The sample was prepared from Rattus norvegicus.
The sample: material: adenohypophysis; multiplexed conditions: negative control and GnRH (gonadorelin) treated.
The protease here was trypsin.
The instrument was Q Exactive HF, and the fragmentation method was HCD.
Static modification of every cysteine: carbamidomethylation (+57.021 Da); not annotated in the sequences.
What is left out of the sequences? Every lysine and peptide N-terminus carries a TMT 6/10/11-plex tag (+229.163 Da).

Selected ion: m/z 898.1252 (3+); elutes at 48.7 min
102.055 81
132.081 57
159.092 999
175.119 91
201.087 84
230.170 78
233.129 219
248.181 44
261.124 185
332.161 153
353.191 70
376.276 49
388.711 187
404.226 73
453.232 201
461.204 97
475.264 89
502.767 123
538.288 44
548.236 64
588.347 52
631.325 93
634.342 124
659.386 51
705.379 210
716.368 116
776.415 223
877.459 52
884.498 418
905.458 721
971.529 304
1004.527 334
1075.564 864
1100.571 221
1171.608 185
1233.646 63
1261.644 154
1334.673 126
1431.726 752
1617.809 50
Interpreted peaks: y1 175.12, y4 404.23, y5 475.26, y6 588.35, y7 659.39, y9 884.50, y10 971.53, y11 1100.57, y12 1171.61, y13 1334.67, y14 1431.73, y14(2+) 716.37, y15 1617.81, b4 634.34, b5 705.38, b6 776.42, b7 905.46, b8 1004.53, b9 1075.56, b10 1261.64, a7 877.46, a10 1233.65, int. EA 201.09, int. PY-28 233.13, int. PY 261.12, int. PYA 332.16, int. PYAE 461.20, int. PYAES 548.24, imm(E) 102.06, imm(W) 159.09, whole tag 230.17
Best candidate: AGFEAAEVAWPYAESPQALASAAR
Conf.: 0.99
Modified residues: only the fixed ones; Formula: C119[13C]4H183N30[15N]O37; Explained intensity: 89%; Backbone bonds with an ion: 17 of 23; Protein match: Putative hydroxypyruvate isomerase (Hyi, F1LZJ4); Position in protein: 30-53; Species: Rattus norvegicus; Neutral mass: 2691.354 Da; Stretches of unproven order: A1-E4, P16-Q17, S21-A23